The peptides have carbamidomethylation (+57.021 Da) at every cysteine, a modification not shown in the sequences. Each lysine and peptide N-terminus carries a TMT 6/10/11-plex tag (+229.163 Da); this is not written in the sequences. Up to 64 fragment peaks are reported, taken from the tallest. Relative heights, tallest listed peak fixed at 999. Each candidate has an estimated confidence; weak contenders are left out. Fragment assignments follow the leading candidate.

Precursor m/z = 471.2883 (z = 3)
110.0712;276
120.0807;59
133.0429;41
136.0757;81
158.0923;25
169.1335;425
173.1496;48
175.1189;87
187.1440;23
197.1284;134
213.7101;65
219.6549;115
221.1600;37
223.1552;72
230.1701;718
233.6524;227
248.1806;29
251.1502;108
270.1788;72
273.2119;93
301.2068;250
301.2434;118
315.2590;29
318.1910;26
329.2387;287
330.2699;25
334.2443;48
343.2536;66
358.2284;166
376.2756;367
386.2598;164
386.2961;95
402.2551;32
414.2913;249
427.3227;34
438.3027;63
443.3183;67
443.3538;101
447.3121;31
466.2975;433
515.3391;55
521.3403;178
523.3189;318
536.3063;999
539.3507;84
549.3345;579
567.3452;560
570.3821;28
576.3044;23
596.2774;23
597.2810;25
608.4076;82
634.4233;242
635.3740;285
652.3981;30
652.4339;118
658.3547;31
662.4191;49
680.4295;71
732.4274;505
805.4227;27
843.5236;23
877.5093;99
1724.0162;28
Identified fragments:
  376.2756 y1
  536.3063 y2
  635.3740 y3
  318.1910 y3^2+
  732.4274 y4
  329.2387 b1
  466.2975 b2
  233.6524 b2^2+
  567.3452 b3
  680.4295 b4
  549.3345 b3-H2O
  662.4191 b4-H2O
  301.2434 a1
  438.3027 a2
  539.3507 a3
  652.4339 a4
  169.1335 int PV-CO
  197.1284 int PV
  110.0712 imm(H)
  133.0429 imm(C(cam))
  230.1701 whole tag
Leading candidate: VHTIPVCK, probability 99%
Elemental formula: C58[13C]8H112N14[15N]2O15S | Error: +0.6 ppm | Matched intensity: 65% | Backbone bonds with an ion: 7 of 7 | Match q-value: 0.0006 | Protein: cGMP-specific 3',5'-cyclic phosphodiesterase (PDE5A, O76074) | Measured neutral mass: 1410.843 Da

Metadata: Sample origin: Homo sapiens. Enzymatic digestion was performed using trypsin. These spectra were measured on Q Exactive HF-X. These are deconvoluted peaks, so an ion of higher charge, the precursor included, can appear at its 1+ m/z.